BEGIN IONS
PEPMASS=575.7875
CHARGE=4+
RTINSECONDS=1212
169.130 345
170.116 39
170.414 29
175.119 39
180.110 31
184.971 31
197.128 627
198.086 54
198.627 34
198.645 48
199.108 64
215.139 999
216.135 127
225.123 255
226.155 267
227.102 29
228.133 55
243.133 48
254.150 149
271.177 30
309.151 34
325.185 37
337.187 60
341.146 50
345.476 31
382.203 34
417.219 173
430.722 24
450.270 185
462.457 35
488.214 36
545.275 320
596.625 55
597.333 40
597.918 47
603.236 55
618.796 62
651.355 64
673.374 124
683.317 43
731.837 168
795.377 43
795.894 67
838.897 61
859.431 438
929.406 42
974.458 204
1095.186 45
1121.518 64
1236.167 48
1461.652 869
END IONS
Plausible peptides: {"EIGPVQSKPENFDGEKQQNR": "firm, 99%"}
Modified residues: none; Formula: C97H154N30O35; Explained intensity: 76%; Bonds covered: 11 of 19; Source protein: Uncharacterized protein (SMACR_00508, A0A8S9A3A0); Position in protein: 37-56; Species: Sordaria macrospora; Measured neutral mass: 2299.121 Da; Residues whose order the peaks leave open: E1-I2, G3-Q6, P9-N11, G14-E15, Q18-N19
Peak labels: y1+ (175.119), int PV (197.128), int PE-CO (199.108), a2+ (215.139), int SK (216.135), b2-H2O+ (225.123), int KP (226.155), int PE (227.102), int VQ (228.133), b2+ (243.133), int GPV (254.150), int PVQ (325.185), y5++ (337.187), int PEN (341.146), int GPVQ (382.203), y3+ (417.219), int PENF (488.214), y4+ (545.275), int PENFD (603.236), y5+ (673.374), y13++ (795.377), y14++ (838.897), y7+ (859.431), y8+ (974.458), y9+ (1121.518), y12+ (1461.652)

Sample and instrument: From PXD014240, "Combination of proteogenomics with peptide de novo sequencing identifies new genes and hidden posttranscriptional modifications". The sample material stems from Sordaria macrospora. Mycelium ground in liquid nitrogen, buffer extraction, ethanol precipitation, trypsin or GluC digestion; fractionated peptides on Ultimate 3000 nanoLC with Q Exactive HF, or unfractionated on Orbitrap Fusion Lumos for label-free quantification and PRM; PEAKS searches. Conditions of this sample: strain: R19027 (wild type); genotype: wild type; genome: PRJNA391581; material: mycelium; time: 7 days; medium: BMM liquid medium; method: trypsin digestion, pH 8. The proteins underwent trypsin digestion.